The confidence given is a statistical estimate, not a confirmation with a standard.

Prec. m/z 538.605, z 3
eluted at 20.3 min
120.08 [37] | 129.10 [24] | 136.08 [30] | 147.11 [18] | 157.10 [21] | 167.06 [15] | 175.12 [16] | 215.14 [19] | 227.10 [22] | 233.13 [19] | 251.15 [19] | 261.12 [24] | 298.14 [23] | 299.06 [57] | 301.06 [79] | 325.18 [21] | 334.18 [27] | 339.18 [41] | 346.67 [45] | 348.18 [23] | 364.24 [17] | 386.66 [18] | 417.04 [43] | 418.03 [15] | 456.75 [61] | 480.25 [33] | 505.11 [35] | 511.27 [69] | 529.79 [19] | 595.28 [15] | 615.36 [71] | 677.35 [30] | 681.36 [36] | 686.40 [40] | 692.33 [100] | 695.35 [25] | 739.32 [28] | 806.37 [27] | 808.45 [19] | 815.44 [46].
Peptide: IHIM[Oxidation]PSLNPDGFEK
Estimated confidence: secure, 99%
Also possible: -
Formula: C72H112N18O22S; Calculated monoisotopic mass: 1612.7919 Da; Matched intensity: 42%; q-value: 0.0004; Measured neutral mass: 1612.793 Da; Order not shown by the fragments: I1-H2, P5-S6, G11-E13
Annotated peaks: imm(F) (120.08); y1-18 (129.10); y1 (147.11); b2 (251.15); y5^2+ (298.14); b6-18^2+ (339.18); y6^2+ (346.67); b6^2+ (348.18); b3 (364.24); y4 (480.25); b4 (511.27); y5 (595.28); b6-18 (677.35); y6 (692.33); b6 (695.35); y7 (806.37); b7 (808.45)

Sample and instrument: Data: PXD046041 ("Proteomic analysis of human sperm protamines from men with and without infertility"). Source species: Homo sapiens. The study assesses protamine isoforms and post-translational modifications in human sperm to find how they differ in infertile men with reduced sperm motility or low sperm count. Sperm from fertile normozoospermic men, infertile asthenozoospermic men and infertile oligoasthenoteratozoospermic men were analysed by top-down and bottom-up LC-MS. These bottom-up runs digest gel-isolated protamine bands with trypsin, chymotrypsin or elastase. Experimental condition: material: sperm; extract: acid-extracted protamines, gel bands of protamine 1 and 2. For digestion, trypsin was used. Acquisition was done on Orbitrap Fusion Lumos.